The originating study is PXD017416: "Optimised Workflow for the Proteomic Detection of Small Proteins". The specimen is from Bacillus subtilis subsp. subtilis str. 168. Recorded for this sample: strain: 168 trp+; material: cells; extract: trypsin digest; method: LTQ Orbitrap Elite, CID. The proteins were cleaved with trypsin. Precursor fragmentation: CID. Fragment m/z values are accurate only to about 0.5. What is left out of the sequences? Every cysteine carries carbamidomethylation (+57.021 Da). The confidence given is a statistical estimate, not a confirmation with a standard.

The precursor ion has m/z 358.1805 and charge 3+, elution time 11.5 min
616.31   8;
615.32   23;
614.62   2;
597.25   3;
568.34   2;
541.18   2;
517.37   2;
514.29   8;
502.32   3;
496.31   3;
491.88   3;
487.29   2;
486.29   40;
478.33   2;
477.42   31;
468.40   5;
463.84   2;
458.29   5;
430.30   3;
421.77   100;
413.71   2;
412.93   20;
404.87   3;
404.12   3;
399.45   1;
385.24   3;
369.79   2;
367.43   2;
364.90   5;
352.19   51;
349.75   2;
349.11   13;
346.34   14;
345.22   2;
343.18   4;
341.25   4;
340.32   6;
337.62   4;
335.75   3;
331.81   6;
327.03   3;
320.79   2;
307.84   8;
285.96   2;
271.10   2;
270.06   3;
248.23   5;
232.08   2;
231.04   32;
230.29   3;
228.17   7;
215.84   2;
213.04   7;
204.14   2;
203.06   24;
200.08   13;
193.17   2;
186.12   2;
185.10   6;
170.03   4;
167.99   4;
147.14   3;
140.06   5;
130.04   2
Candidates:
1) TENITEHTK	high, 99%
Calculated mass: 1071.5197 Da | Error: +0.0 ppm | Source protein: Bifunctional protein FolD (folD, P54382) | Residues: 192-200 | Species: Bacillus subtilis | Residues whose order the peaks leave open: N3-I4
Annotation: y7 2+ (421.77) | precursor-H2O 3+ (352.19) | y8 2+ (486.29) | b2 (231.04) | y8-H2O 2+ (477.42) | a2 (203.06) | y5 (615.32) | y7-H2O 2+ or b7 2+ (412.93) | y5-H2O 3+ or y5-NH3 3+ (200.08) | y5 iso1 (616.31) | y4 (514.29) | b4 (458.29) | y2 (248.23) | y1 (147.14) | y3 (385.24)